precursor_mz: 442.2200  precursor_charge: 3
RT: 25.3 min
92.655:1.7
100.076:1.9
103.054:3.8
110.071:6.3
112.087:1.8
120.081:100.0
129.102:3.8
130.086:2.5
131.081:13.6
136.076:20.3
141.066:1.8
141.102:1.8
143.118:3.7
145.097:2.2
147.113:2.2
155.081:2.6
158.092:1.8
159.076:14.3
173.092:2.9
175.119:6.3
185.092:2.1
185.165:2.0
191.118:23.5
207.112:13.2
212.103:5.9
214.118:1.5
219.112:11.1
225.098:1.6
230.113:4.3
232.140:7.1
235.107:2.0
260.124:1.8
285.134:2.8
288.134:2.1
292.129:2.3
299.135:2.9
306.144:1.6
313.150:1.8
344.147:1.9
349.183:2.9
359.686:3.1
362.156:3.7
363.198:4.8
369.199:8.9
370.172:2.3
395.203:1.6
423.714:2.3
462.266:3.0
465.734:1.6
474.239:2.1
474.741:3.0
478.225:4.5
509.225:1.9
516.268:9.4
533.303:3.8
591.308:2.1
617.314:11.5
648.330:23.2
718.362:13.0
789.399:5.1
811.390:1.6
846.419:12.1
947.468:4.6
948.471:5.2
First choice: FASATGATTFHGR isolated at M+1, 90%
Mods: none
Elemental formula: C58H86N18O18
Theoretical neutral mass: 1322.6367 Da
Cleavages seen: 11 of 12
Annotated peaks:
110.071,H immonium
112.087,R-NH3 immonium
120.081,F immonium
131.081,int. AS-CO
141.066,int. AS-H2O
145.097,int. AT-CO
155.081,int. AT-H2O
158.092,y1-NH3
159.076,int. AS
173.092,int. AT
175.119,y1
191.118,a2
212.103,int. ASA-H2O
219.112,b2
230.113,int. ASA
232.140,y2
260.124,int. SAT
285.134,int. FH
288.134,b3-H2O
306.144,b3
359.686,y6^2
369.199,y3
395.203,y7^2
423.714,y8^2
474.239,y9^2
474.741,y9^2 isotope
478.225,b5
516.268,y4
617.314,y5
718.362,y6
789.399,y7
846.419,y8
947.468,y9
948.471,y9 isotope
Likely also present: SHHFPGEAVSTR, 3+, precursor 442.22. Ions: b2 225.098, b3 362.156, y3 363.198, y4 462.266, b4 509.225, y5 533.303

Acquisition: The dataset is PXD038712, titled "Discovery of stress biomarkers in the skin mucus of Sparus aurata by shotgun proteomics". The biological source of the sample is Sparus aurata. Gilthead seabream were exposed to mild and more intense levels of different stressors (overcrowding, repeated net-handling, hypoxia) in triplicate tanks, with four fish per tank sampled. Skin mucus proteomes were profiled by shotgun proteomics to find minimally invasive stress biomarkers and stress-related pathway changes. The sample: material: skin mucus; treatment: hypoxia. The digestion used trypsin. Instrument: Q Exactive.